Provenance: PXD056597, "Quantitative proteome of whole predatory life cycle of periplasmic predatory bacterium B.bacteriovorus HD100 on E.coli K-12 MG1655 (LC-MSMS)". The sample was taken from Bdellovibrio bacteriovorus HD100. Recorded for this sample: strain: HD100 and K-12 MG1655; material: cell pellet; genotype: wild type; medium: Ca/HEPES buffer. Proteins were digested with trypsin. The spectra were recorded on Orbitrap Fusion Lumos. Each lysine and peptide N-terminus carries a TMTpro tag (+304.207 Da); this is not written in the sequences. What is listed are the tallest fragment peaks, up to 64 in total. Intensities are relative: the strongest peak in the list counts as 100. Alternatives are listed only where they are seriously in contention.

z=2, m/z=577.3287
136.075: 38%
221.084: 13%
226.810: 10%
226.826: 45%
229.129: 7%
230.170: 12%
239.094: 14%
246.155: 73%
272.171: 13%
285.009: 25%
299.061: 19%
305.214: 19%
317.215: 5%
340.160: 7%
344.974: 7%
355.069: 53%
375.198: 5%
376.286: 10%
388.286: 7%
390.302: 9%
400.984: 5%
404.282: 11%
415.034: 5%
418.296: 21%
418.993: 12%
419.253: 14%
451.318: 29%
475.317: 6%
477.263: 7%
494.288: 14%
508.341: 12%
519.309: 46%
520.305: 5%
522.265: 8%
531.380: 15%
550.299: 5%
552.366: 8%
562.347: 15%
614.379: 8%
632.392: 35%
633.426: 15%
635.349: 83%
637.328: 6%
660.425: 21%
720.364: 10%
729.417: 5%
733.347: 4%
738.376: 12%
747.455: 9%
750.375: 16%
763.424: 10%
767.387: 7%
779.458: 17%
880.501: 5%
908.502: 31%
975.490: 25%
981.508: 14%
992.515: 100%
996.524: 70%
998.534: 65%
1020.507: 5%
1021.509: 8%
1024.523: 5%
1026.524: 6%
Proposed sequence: VDLFEAR (prob. 99%)
Calculated monoisotopic mass: 1152.6464 Da
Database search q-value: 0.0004
Identified fragments: 229.129 (y2-NH3), 246.155 (y2), 305.214 (whole tag), 375.198 (y3), 376.286 (a1), 404.282 (b1), 519.309 (b2), 522.265 (y4), 614.379 (b3-H2O), 632.392 (b3), 635.349 (y5), 733.347 (y6-NH3), 750.375 (y6), 779.458 (b4), 880.501 (a5), 908.502 (b5)